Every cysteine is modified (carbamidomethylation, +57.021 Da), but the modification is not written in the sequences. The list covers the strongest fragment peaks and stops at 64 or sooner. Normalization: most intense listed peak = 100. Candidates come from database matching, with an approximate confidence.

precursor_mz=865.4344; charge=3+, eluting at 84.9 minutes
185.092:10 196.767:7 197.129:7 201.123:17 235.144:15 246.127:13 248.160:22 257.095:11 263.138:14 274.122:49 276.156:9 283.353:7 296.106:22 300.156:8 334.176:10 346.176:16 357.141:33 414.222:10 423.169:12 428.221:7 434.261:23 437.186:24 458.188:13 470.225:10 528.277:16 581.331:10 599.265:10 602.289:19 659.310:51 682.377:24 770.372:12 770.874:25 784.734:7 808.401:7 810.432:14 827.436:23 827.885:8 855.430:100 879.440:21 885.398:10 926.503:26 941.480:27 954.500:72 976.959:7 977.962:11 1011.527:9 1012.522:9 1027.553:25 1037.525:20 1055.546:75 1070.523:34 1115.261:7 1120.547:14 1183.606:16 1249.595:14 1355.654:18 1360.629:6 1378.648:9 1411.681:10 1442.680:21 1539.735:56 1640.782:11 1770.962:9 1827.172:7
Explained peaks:
855.430	b8
1055.546	b10
954.500	b9
1539.735	y14
659.310	b6
1070.523	y9
357.141	internal-PSGD
941.480	y8
926.503	a9
1027.553	a10
682.377	y6
434.261	y4
827.436	a8
248.160	y2
1442.680	y13
602.289	b5
1355.654	y12
201.123	internal-VT
528.277	b10^2
1183.606	y10
810.432	y7
770.372	y14^2
1640.782	y15
599.265	internal-PSGDIE
581.331	y5
185.092	internal-PS
1411.681	b14
334.176	internal-FSV
470.225	internal-PSGDI
428.221	b8^2
197.129	internal-PV
Best match: RSQTEGPVVTPSGDIEMQTFSVTK (prob. 99%)
PTMs: none; Formula: C110H180N30O40S; Calculated monoisotopic mass: 2593.2694 Da; Precursor error: +4.6 ppm; Intensity explained: 65%; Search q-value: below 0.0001; Source protein: Anion exchange protein (A0A8C4H0F3); Measured neutral mass: 2593.281 Da; Order not fixed by the main ion series: R1-E5, P7-V8, G13-D14, S21-V22, T23-K24

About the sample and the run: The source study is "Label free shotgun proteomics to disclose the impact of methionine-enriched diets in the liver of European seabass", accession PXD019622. The sample under study is from Dicentrarchus labrax. Experimental condition: material: liver; time: 85 days of feeding. Digestion was done with trypsin. Acquisition instrument: Q Exactive.